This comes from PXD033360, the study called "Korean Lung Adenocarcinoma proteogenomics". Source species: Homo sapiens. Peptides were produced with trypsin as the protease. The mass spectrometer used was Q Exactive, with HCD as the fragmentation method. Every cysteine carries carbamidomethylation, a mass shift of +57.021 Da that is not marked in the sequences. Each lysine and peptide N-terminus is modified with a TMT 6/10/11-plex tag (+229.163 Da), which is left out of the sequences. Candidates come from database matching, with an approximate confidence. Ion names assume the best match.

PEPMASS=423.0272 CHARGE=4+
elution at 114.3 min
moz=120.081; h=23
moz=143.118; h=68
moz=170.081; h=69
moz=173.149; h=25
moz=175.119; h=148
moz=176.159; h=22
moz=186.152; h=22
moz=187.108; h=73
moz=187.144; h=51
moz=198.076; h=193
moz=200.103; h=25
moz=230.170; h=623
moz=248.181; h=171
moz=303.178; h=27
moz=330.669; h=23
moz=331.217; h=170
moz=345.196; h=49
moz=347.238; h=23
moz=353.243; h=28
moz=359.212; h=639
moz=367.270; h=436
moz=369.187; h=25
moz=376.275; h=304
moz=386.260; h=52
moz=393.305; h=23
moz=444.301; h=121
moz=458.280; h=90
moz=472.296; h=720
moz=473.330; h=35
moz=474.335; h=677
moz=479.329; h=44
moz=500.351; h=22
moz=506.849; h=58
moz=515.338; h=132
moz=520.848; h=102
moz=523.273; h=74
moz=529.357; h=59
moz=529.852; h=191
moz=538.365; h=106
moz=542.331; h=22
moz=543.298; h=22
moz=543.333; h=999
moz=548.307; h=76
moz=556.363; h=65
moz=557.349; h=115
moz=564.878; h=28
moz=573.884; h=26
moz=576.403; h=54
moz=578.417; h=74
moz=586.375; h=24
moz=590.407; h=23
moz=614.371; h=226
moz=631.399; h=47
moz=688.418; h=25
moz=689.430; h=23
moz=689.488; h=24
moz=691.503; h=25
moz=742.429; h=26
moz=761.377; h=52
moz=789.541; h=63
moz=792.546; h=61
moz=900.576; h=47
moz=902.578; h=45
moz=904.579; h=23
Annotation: 376.275 [y1] | 367.270 [y2 2+] | 474.335 [y4 2+] | 538.365 [y5 2+] | 573.884 [y6 2+] | 444.301 [y8 3+] | 359.212 [b1] | 472.296 [b2] | 543.333 [b3] | 614.371 [b4] | 742.429 [b5] | 529.357 [y5-H2O 2+] | 529.852 [y5-NH3 2+] | 564.878 [y6-H2O 2+] | 331.217 [a1] | 515.338 [a3] | 586.375 [a4] | 200.103 [int(AQ)] | 230.170 [cleaved tag]
Likeliest peptide: ELAAQTIKK 99%
Mods: only the fixed ones
Formula: C68[13C]12H140N15[15N]3O20
Calculated mass: 1688.0805 Da
Precursor mass error: -0.5 ppm
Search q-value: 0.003
From protein: Inter-alpha-trypsin inhibitor heavy chain H1 (ITIH1, P19827)